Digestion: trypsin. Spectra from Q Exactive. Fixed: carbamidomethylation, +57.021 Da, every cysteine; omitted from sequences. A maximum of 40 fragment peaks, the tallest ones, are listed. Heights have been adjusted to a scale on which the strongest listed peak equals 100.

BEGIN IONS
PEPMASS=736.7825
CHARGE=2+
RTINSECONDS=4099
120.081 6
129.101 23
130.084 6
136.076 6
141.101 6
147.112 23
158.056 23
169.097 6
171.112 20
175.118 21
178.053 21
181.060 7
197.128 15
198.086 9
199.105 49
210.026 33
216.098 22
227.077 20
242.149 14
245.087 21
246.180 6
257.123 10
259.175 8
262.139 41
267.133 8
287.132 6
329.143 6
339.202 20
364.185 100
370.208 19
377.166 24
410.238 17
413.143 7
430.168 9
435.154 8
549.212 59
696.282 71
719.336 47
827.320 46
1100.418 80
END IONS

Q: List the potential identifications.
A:
1) [+43.0058]-NSQGSEMFGDDDK 85%
2) none of these 15%

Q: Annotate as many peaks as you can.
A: 120.081 = imm F, 129.101 = y1-18, 130.084 = y1-17, 147.112 = y1, 158.056 = b1, 198.086 = int SQ-18, 216.098 = int SQ, 227.077 = b2-18, 245.087 = b2, 262.139 = y2, 377.166 = y3, 413.143 = b4-17, 430.168 = b4, 549.212 = y5, 696.282 = y6, 827.320 = y7, 1100.418 = y10

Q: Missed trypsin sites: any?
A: None.

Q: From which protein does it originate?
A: Desmoplakin (DSP, P15924), residues 593 to 605.